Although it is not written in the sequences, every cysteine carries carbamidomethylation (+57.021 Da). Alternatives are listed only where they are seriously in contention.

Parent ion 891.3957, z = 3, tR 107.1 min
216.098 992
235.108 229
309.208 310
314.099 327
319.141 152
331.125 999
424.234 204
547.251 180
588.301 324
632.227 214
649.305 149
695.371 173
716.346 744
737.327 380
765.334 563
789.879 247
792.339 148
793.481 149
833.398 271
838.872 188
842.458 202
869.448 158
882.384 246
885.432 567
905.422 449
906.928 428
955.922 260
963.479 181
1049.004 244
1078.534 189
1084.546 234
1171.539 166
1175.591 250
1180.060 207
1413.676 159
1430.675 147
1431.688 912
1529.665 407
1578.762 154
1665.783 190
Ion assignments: 309.21 y3, 424.23 y4, 1529.67 y13, 765.33 y13^2, 838.87 y14^2, 882.38 y15^2, 955.92 y16^2, 1171.54 y20^2, 216.10 b2, 331.13 b3, 737.33 y7-H3PO4, 869.45 y8-H3PO4, 1084.55 y10-H3PO4, 1431.69 y13-H3PO4, 716.35 y13-H3PO4^2, 1578.76 y14-H3PO4, 789.88 y14-H3PO4^2, 1665.78 y15-H3PO4, 833.40 y15-H3PO4^2, 906.93 y16-H3PO4^2, 963.48 y17-H3PO4^2, 1049.00 y19-H3PO4^2, 1180.06 y21-H3PO4^2, 314.10 b3-NH3, 632.23 b6-NH3, 235.11 int(FS), 319.14 int(FGN), 695.37 int(PSYSQK[Label:2H(4)])
ID: SQDFGNLFSFPSYSQK[Label:2H(4)]S[Phospho]EDDSAK[Label:2H(4)] [0.98]
Modifications: a SILAC label on K16, phosphorylation on S17 and a SILAC label on K23
Theoretical neutral mass: 2671.1567 Da
Bonds covered: 8 of 22
Protein match: DNA topoisomerase 2-beta (TOP2B, Q02880)
Measured neutral mass: 2671.165 Da
Order taken from the database: S1-Q2, F4-L7, P11-D19, S21-K23

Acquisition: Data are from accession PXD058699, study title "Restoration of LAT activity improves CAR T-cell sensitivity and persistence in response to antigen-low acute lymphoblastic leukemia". The sample was sourced from Homo sapiens. Conditions of this sample: strain: Jurkat (CD22BBz CAR clone) co-incubated with NALM6; material: cells; time: 15 min co-incubation; extract: phosphopeptides (TiO2 and Fe-NTA enrichment); fraction: high pH fraction 11. Proteins were cut into peptides with trypsin. Tandem mass spectra were obtained on Q Exactive HF-X by means of HCD fragmentation.